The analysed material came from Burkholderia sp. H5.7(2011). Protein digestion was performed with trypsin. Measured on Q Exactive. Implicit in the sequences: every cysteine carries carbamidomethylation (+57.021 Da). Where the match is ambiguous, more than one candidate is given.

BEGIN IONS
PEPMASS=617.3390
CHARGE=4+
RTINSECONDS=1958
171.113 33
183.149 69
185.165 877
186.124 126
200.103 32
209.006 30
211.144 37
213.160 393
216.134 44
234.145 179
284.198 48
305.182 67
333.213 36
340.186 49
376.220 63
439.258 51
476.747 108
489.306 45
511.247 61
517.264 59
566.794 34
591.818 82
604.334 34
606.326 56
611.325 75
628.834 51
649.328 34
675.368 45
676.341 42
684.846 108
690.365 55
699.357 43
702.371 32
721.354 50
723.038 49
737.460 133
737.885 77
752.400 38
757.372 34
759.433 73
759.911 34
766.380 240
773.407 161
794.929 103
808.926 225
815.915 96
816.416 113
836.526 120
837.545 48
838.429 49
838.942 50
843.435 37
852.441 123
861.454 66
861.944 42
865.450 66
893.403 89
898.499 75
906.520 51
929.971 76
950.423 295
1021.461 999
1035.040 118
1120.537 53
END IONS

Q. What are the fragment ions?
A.
y2 234.15
y3 305.18
y4 376.22
y5 489.31
y6 604.33
y7 675.37
y11 2+ 591.82
y12 2+ 649.33
y13 2+ 684.85
y14 2+ 766.38
y15 2+ 815.92
y16 2+ 865.45
y17 2+ 929.97
y19 2+ 1035.04
y19 3+ 690.37
b2 213.16
b7 737.46
b8 836.53
y2-H2O 216.13
y13-NH3 2+ 676.34
y14-H2O 2+ 757.37
a2 185.17
LG internal 171.11
PI-CO internal 183.15
GK internal 186.12
PI internal 211.14
PIE internal 340.19
PIEV internal 439.26
y15 2+ M+1 816.42

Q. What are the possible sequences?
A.
- VLGKPIEVVYADHQNKADIAASK, probability 99%

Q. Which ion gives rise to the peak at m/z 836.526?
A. That peak, m/z 836.526, is b8: the first 8 residues (VLGKPIEV), charge 1+.